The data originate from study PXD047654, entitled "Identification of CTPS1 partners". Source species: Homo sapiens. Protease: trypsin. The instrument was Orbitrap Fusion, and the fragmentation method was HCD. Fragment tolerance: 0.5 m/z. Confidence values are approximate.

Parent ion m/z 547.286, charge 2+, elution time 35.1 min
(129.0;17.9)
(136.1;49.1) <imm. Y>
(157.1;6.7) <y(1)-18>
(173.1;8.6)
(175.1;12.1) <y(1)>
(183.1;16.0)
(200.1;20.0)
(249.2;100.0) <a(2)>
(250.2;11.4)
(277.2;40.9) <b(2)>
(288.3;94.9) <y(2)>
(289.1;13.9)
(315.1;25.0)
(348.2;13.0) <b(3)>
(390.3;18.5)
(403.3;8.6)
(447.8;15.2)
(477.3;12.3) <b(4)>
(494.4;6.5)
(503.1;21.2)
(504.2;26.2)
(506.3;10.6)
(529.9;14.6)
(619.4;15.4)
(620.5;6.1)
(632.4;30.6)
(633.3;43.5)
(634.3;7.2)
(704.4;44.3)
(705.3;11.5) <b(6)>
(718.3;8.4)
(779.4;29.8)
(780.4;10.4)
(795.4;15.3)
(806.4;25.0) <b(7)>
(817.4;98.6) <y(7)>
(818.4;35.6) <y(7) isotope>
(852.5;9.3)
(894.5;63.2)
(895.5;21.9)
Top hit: IYAENNTLR
Match probability: 0.95
Modifications: none | Intensity explained: 48% | Bonds covered: 6 of 8 | Protein: Dynein axonemal heavy chain 5 (DNAH5, Q8TE73) | Precursor neutral mass: 1092.557 Da